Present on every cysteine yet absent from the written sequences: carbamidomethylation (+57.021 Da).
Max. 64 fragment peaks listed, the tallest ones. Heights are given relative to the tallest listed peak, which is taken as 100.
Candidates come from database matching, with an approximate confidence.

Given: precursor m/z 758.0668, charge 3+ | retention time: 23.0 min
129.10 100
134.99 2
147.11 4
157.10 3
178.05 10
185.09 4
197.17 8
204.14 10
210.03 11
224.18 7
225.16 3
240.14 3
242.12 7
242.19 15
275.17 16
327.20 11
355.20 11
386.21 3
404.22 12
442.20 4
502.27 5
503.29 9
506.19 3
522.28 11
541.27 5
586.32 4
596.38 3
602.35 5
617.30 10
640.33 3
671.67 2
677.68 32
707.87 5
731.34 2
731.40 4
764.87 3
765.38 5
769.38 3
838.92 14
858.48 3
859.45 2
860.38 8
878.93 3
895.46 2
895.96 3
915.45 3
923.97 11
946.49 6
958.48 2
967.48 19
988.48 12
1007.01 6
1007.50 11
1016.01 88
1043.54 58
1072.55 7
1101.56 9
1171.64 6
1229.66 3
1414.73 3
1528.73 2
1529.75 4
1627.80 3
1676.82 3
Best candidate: KLPSGIFDNEKPSQEVVEAGK - 99%
Elemental formula: C100H162N26O34; Matched intensity: 87%; Bond coverage: 19 of 20; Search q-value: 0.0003; Observed mass: 2271.179 Da
Assignments:
129.10 → y1-H2O
1016.01 → y19 2+
1043.54 → y10
677.68 → y19 3+
967.48 → y18 2+
275.17 → y3
242.19 → b2
838.92 → y15 2+
404.22 → y4
923.97 → y17 2+
1007.50 → y19-NH3 2+
522.28 → y10 2+
355.20 → internal EKP
617.30 → internal PSGIFD
204.14 → y2
1101.56 → b10
503.29 → y5
1072.55 → y20 2+
224.18 → b2-H2O
242.12 → internal PSG
1171.64 → y11
1007.01 → y19-H2O 2+
946.49 → y9
602.35 → y6
765.38 → y14 2+
502.27 → internal PSGIF
541.27 → internal PSQEV
707.87 → y13 2+
185.09 → internal PS
586.32 → y11 2+
442.20 → internal PSQE
1529.75 → y14
147.11 → y1
731.40 → y7
157.10 → internal PS-CO
858.48 → b8
386.21 → y4-H2O
225.16 → b2-NH3
1414.73 → y13
640.33 → internal PSQEVV
1229.66 → b11
506.19 → internal FDNE
895.96 → y16 2+ M+1
1676.82 → y15
596.38 → b6
915.45 → y17-NH3 2+
859.45 → y8
958.48 → y18-H2O 2+
895.46 → y16 2+

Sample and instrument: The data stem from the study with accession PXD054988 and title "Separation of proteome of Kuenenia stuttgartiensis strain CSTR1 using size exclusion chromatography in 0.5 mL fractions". Organism: Candidatus Kuenenia stuttgartensis. Proteolysis was carried out with trypsin. Precursors were fragmented using HCD; instrument: Orbitrap Fusion.